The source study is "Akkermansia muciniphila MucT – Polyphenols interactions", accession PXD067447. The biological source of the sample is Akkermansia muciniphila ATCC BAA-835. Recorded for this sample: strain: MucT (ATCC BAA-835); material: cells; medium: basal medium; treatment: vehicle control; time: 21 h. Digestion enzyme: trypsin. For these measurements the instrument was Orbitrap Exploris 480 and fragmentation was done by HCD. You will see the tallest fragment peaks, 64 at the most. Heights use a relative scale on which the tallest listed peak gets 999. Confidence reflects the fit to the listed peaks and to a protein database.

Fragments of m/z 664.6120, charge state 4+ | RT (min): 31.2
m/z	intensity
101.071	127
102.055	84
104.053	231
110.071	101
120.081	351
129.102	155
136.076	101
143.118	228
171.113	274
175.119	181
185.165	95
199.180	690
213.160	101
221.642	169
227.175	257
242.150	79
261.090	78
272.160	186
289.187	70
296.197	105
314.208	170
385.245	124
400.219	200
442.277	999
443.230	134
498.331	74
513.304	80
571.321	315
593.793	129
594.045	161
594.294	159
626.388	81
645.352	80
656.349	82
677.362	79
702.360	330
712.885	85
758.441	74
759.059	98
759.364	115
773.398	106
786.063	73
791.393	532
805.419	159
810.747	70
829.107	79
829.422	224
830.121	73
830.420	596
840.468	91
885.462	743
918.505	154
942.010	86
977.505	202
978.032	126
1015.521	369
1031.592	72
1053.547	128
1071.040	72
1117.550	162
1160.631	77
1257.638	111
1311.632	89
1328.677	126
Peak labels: y1 +R (175.119) | y4 +PAV (442.277) | y4²⁺ (221.642) | y5 +E (571.321) | y6 +M (702.360) | y7 +A (773.398) | y8 +G (830.420) | y19²⁺ (1015.521) | b2 +II (227.175) | b4 +TG (385.245) | b5 +L (498.331) | b6 +Q (626.388) | b15²⁺ (758.441) | b18²⁺ +YFG (942.010) | y20-NH3²⁺ (1071.040) | a2 (199.180) | internal-GL-CO (143.118) | internal-GL (171.113) | internal-LQ (242.150) | internal-ME (261.090) | internal-ITG (272.160) | internal-TGLQ (400.219) | immonium Q (101.071) | immonium E (102.055) | immonium M (104.053) | immonium H (110.071) | immonium F (120.081) | immonium Y (136.076)
Sequence: IITGLQPSGKLHVGNYFGAMEPAVR - fairly confident
Monoisotopic mass: 2654.4003 Da | Mass error: +7.0 ppm | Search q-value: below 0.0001 | Source protein: Tryptophan--tRNA ligase (trpS, B2ULC6) | Measured neutral mass: 2654.419 Da | Residues whose order the peaks leave open: T3-G4, P7-N15, Y16-F17, P22-V24